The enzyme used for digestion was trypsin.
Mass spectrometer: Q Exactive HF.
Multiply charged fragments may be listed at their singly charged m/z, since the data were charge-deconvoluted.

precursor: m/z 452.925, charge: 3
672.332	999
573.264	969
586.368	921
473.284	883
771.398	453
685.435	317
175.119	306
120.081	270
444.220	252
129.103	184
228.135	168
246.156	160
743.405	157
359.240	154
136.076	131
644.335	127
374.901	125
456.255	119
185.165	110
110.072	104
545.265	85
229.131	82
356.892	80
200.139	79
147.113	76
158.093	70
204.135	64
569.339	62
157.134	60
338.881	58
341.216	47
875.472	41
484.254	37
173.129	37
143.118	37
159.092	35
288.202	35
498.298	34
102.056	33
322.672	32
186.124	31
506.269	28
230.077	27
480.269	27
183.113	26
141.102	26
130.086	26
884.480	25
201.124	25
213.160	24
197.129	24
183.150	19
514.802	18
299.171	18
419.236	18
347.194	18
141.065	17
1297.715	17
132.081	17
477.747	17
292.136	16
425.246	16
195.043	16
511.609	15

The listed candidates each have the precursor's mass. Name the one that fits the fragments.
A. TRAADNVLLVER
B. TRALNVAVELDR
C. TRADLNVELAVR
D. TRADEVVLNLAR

It's D: TRADEVVLNLAR. The number of matched b and y ions is 1 for A, 1 for B, 2 for C and 11 for D.

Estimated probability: 0.99
Peak identities: 672.332 -> b6 | 573.264 -> b5 | 586.368 -> y5 | 473.284 -> y4 | 771.398 -> b7 | 685.435 -> y6 | 175.119 -> y1 | 444.220 -> b4 | 228.135 -> internal-LN | 246.156 -> y2 | 743.405 -> a7 | 359.240 -> y3 | 644.335 -> a6 | 456.255 -> y4-NH3 | 185.165 -> internal-VL-CO | 545.265 -> a5 | 229.131 -> y2-NH3 | 200.139 -> internal-LN-CO | 158.093 -> y1-NH3 | 569.339 -> y5-NH3 | 341.216 -> internal-LNL | 102.056 -> immonium E | 884.480 -> b8 | 213.160 -> internal-VL | 299.171 -> internal-NLA